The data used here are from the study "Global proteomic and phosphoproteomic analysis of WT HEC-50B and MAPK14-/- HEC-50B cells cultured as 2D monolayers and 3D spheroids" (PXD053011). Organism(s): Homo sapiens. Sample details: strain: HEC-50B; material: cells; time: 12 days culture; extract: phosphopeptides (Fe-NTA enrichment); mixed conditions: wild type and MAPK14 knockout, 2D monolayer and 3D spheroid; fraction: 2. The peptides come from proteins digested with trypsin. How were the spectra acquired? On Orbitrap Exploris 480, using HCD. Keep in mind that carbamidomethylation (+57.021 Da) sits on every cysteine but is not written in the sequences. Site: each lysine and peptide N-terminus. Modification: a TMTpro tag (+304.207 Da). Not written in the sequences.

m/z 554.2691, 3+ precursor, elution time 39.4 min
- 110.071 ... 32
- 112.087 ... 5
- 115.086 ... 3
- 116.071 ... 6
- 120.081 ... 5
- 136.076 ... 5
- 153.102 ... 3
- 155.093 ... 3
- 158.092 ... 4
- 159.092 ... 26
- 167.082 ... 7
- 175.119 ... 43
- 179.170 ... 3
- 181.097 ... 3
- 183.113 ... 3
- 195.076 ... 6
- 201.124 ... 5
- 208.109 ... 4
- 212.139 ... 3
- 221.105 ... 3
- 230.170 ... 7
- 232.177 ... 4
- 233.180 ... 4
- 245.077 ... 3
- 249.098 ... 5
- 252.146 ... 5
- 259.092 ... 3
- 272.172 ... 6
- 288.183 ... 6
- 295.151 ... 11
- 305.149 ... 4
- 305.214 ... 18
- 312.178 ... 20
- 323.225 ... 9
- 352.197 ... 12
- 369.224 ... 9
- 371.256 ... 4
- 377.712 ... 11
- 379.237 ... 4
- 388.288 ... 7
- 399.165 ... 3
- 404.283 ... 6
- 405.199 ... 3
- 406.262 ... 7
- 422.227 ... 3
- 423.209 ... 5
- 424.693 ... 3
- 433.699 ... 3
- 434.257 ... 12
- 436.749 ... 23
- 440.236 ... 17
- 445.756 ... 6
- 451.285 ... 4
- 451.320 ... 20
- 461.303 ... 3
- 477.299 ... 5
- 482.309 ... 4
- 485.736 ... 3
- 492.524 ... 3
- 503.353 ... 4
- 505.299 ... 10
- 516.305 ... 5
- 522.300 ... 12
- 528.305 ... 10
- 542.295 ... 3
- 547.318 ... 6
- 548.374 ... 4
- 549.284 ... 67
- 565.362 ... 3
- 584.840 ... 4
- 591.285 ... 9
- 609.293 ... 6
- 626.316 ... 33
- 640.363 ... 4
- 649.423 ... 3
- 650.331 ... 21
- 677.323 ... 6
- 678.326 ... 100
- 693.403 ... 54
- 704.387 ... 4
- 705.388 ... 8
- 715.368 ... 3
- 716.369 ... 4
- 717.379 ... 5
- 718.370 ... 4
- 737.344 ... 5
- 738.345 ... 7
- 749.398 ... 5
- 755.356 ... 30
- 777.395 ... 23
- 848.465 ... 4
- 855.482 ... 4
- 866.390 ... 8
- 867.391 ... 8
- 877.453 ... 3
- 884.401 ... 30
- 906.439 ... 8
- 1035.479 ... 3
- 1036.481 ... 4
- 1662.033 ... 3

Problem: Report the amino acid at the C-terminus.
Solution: The residue is arginine (R).

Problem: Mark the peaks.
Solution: 678.326 -> b3, 549.284 -> b2, 175.119 -> y1, 626.316 -> y4, 110.071 -> imm(H), 884.401 -> y6, 755.356 -> y5, 159.092 -> imm(W), 777.395 -> b4, 650.331 -> a3, 312.178 -> y2, 305.214 -> intact tag, 440.236 -> y3, 434.257 -> b1, 295.151 -> y2-NH3, 906.439 -> b5, 867.391 -> y6-H2O isotope, 866.390 -> y6-H2O, 406.262 -> a1, 609.293 -> y4-NH3, 112.087 -> imm(R-NH3), 423.209 -> y3-NH3, 737.344 -> y5-H2O, 749.398 -> a4, 1036.481 -> b6 isotope, 305.149 -> y4-NH3++, 158.092 -> y1-NH3, 1035.479 -> b6, 433.699 -> y6-H2O++, 259.092 -> internal EE, 422.227 -> y3-H2O, 245.077 -> internal DE

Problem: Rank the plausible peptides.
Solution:
* EDEVEEWQHR, 0.99

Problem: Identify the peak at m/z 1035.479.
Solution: The ion observed at m/z 1035.479 is b6. It represents the first 6 residues (EDEVEE), charge 1+.

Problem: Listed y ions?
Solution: y1, y2, y3, y4, y5 and y6.

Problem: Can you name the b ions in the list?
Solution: b1, b2, b3, b4, b5 and b6.